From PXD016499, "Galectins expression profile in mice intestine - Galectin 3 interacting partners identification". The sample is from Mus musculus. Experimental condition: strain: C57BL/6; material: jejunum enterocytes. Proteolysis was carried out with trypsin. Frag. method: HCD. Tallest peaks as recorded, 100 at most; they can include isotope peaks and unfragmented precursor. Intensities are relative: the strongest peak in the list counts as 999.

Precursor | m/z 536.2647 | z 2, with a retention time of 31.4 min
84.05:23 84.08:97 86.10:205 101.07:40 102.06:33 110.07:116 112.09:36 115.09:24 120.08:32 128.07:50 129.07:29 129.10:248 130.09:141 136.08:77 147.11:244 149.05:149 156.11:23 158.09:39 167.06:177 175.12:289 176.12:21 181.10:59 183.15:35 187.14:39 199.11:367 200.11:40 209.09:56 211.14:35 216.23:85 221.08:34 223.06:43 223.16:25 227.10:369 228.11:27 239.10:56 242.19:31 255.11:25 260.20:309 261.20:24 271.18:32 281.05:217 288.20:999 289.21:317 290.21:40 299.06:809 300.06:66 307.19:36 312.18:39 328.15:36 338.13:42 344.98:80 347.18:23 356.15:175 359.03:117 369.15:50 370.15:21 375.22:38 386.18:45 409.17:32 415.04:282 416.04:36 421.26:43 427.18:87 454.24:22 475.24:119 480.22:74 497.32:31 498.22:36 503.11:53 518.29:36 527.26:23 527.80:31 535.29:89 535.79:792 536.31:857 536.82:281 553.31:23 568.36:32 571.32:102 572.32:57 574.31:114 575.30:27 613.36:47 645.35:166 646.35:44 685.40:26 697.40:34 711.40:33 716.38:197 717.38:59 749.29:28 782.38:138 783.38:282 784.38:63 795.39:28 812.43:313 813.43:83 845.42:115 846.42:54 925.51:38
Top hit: [Delta:H(2)C(2)]-EAEAAVYHR
Estimated confidence: 60%
Alternatives: something unlisted (40%)
Measured neutral mass: 1070.515 Da
Matched peaks: 84.05 -> imm. E-H2O, 102.06 -> imm. E, 110.07 -> imm. H, 112.09 -> imm. R-NH3, 128.07 -> a1, 136.08 -> imm. Y, 158.09 -> y1-NH3, 175.12 -> y1, 176.12 -> y1 isotope, 199.11 -> a2, 200.11 -> a2 isotope, 209.09 -> b2-H2O, 227.10 -> b2, 228.11 -> b2 isotope, 312.18 -> y2, 328.15 -> a3, 338.13 -> b3-H2O, 356.15 -> b3, 409.17 -> b4-H2O, 427.18 -> b4, 475.24 -> y3, 498.22 -> b5, 527.26 -> precursor-H2O++, 574.31 -> y4, 645.35 -> y5, 646.35 -> y5 isotope, 716.38 -> y6, 717.38 -> y6 isotope, 845.42 -> y7, 846.42 -> y7 isotope